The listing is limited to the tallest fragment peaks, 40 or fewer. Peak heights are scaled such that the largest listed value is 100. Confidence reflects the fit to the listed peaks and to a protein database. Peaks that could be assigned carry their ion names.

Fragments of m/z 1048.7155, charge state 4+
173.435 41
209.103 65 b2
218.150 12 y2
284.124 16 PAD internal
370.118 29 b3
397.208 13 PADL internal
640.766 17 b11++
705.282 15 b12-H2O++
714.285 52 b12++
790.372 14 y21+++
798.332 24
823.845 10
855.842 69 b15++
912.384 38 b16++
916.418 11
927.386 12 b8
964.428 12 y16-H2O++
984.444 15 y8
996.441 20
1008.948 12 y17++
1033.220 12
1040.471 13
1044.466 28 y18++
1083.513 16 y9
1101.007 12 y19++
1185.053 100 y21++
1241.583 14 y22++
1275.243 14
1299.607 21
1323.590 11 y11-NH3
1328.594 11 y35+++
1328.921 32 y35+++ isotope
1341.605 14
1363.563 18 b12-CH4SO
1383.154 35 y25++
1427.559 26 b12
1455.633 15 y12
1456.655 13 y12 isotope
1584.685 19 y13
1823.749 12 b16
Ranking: {"AHC[+58.0055]LSEVEHDTM[+15.9949]PADLPAIAADFVEDQEVC[+58.0055]KNYAEAK": "90%"}
Taxon: Mus musculus

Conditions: Organism: Mus musculus. Sample conditions: material: placental extracellular vesicles; time: embryonic day 10.5; extract: size exclusion chromatography EVs, gel band. Peptides were produced with trypsin as the protease. Instrument: Orbitrap Fusion.